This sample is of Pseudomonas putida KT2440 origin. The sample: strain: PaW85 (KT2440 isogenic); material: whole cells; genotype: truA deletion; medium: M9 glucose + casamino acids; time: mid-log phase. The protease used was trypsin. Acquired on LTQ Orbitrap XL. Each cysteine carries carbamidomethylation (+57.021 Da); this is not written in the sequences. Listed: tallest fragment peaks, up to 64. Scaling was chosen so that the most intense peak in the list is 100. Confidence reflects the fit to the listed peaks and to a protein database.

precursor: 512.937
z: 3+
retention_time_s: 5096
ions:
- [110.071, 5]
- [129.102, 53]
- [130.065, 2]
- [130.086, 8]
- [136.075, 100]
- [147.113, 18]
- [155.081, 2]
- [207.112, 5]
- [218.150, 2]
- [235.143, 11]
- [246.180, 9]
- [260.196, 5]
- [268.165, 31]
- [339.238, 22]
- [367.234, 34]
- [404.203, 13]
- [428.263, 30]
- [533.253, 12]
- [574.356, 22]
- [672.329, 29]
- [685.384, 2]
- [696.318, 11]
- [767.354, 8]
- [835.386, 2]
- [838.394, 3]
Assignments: 147.113 (y1 +K), 260.196 (y2 +I), 574.356 (y5 +SLN), 428.263 (b4), 672.329 (b6 +ED), 835.386 (b7 +Y), 129.102 (y1-H2O), 130.086 (y1-NH3), 685.384 (y6-NH3), 136.075 (imm Y)
Putative peptide: ITRGEDYQSLNIK
Reliability: 50%
Also possible: ITRGEDYQSLNLK (prob. 50%)